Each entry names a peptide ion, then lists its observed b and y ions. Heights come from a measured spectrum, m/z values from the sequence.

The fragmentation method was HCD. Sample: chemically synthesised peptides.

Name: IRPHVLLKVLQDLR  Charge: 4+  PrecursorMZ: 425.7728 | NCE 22
{175.119, 4.0} (y_1), {252.656, 45.0} (b_4(2+)), {266.148, 3.0} (y_4(2+)), {270.192, 4.0} (b_2), {288.203, 82.0} (y_2)
{302.190, 44.0} (b_5(2+)), {322.690, 5.0} (y_5(2+)), {352.906, 4.0} (b_9(3+)), {358.732, 15.0} (b_6(2+)), {366.573, 3.0} (y_9(3+))
{390.601, 15.0} (b_10(3+)), {399.596, 18.0} (y_10(3+)), {403.230, 20.0} (y_3), {415.274, 10.0} (b_7(2+)), {433.287, 5.0} (b_11(3+))
{436.272, 17.0} (y_7(2+)), {445.282, 2.0} (y_11(3+)), {471.629, 97.0} (b_12(3+)), {477.633, 8.0} (y_12(3+)), {479.321, 11.0} (b_8(2+))
{492.814, 48.0} (y_8(2+)), {504.304, 91.0} (b_4), {528.856, 10.0} (b_9(2+)), {529.667, 5.0} (y_13(3+)), {531.289, 28.0} (y_4)
{549.356, 100.0} (y_9(2+)), {585.398, 2.0} (b_10(2+)), {598.890, 28.0} (y_10(2+)), {603.373, 6.0} (b_5), {644.373, 17.0} (y_5)
{706.940, 2.0} (b_12(2+)), {716.457, 3.0} (b_6), {743.441, 11.0} (y_6), {829.541, 3.0} (b_7), {871.536, 3.0} (y_7)

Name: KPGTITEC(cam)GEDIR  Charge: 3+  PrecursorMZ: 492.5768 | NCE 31
{175.119, 17.0} (y_1), {226.155, 8.0} (b_2), {283.176, 1.0} (b_3), {288.203, 100.0} (y_2), {299.682, 5.0} (b_6(2+))
{364.203, 2.0} (b_7(2+)), {375.166, 12.0} (y_6(2+)), {384.224, 12.0} (b_4), {403.230, 29.0} (y_3), {497.308, 35.0} (b_5)
{532.273, 18.0} (y_4), {589.294, 99.0} (y_5), {598.356, 25.0} (b_6), {727.398, 39.0} (b_7), {749.325, 60.0} (y_6)
{878.367, 17.0} (y_7), {887.429, 3.0} (b_8), {944.451, 4.0} (b_9), {979.415, 2.0} (y_8)

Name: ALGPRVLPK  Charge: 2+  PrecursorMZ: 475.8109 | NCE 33
{147.113, 20.0} (y_1), {185.128, 17.0} (b_2), {242.150, 3.0} (b_3), {244.166, 100.0} (y_2), {297.690, 4.0} (b_6(2+))
{354.232, 3.0} (b_7(2+)), {355.240, 4.0} (y_6(2+)), {357.250, 4.0} (y_3), {383.750, 13.0} (y_7(2+)), {402.758, 1.0} (b_8(2+))
{440.292, 14.0} (y_8(2+)), {495.304, 8.0} (b_5), {594.372, 31.0} (b_6), {707.456, 100.0} (b_7), {709.472, 8.0} (y_6)
{766.493, 52.0} (y_7), {879.577, 4.0} (y_8)

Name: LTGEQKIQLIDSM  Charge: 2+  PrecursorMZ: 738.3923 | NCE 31
{150.058, 70.0} (y_1), {215.139, 56.0} (b_2), {237.090, 100.0} (y_2), {272.160, 3.0} (b_3), {352.117, 35.0} (y_3)
{401.203, 13.0} (b_4), {449.753, 32.0} (b_8(2+)), {465.201, 11.0} (y_4), {506.295, 41.0} (b_9(2+)), {529.262, 21.0} (b_5)
{538.294, 4.0} (y_9(2+)), {562.837, 6.0} (b_10(2+)), {578.285, 8.0} (y_5), {620.351, 18.0} (b_11(2+)), {657.357, 26.0} (b_6)
{663.867, 3.0} (b_12(2+)), {770.441, 43.0} (b_7), {819.428, 4.0} (y_7), {898.499, 63.0} (b_8), {947.523, 9.0} (y_8)
{1011.583, 79.0} (b_9), {1075.582, 9.0} (y_9), {1124.667, 35.0} (b_10), {1204.624, 3.0} (y_10), {1239.694, 20.0} (b_11)
{1261.646, 19.0} (y_11), {1362.693, 4.0} (y_12)

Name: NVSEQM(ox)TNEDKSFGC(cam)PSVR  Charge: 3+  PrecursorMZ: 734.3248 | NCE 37
{175.119, 37.0} (y_1), {214.119, 51.0} (b_2), {229.640, 3.0} (y_4(2+)), {274.187, 5.0} (y_2), {301.151, 8.0} (b_3)
{361.219, 6.0} (y_3), {458.272, 81.0} (y_4), {519.263, 7.0} (y_9(2+)), {576.777, 6.0} (y_10(2+)), {618.303, 20.0} (y_5)
{641.298, 4.0} (y_11(2+)), {675.324, 76.0} (y_6), {698.320, 11.0} (y_12(2+)), {748.844, 16.0} (y_13(2+)), {822.393, 71.0} (y_7)
{909.425, 100.0} (y_8), {994.428, 13.0} (y_17(2+)), {1037.520, 42.0} (y_9), {1152.547, 37.0} (y_10), {1281.589, 23.0} (y_11)
{1395.632, 20.0} (y_12), {1496.680, 17.0} (y_13)